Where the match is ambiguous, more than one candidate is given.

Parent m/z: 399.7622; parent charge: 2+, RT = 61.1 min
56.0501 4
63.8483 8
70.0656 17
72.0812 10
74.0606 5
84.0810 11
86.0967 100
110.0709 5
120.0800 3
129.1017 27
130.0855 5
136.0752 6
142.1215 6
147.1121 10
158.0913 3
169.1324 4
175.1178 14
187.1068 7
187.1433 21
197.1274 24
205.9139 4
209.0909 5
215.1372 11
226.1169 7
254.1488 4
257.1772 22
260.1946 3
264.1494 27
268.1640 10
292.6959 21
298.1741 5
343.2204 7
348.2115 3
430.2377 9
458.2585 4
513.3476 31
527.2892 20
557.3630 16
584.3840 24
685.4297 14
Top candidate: LTAPLKR 0.90
Modified residues: none; Elemental formula: C36H67N11O9; Error: -3.1 ppm; Matched intensity: 63%; Backbone bonds with an ion: 4 of 6; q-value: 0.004; Neutral mass: 797.510 Da; Specificity: one end was not made by the enzyme
Assignments:
56.0501 4 ?
63.8483 8 ?
70.0656 17 imm P
72.0812 10 ?
74.0606 5 imm T
84.0810 11 imm K-NH3
86.0967 100 imm L/I
110.0709 5 ?
120.0800 3 ?
129.1017 27 ?
130.0855 5 ?
136.0752 6 ?
142.1215 6 ?
147.1121 10 ?
158.0913 3 y1-NH3
169.1324 4 ?
175.1178 14 y1
187.1068 7 ?
187.1433 21 a2
197.1274 24 b2-H2O
205.9139 4 ?
209.0909 5 ?
215.1372 11 b2
226.1169 7 ?
254.1488 4 ?
257.1772 22 y4^2
260.1946 3 ?
264.1494 27 ?
268.1640 10 b3-H2O
292.6959 21 y5^2
298.1741 5 ?
343.2204 7 y6^2
348.2115 3 ?
430.2377 9 ?
458.2585 4 ?
513.3476 31 y4
527.2892 20 ?
557.3630 16 ?
584.3840 24 y5
685.4297 14 y6

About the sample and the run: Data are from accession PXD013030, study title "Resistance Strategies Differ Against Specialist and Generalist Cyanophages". Conditions of this sample: organism: Synechococcus; treatment: cyanophage infection. The digesting enzyme was trypsin. Instrument = Q Exactive; fragmentation = HCD.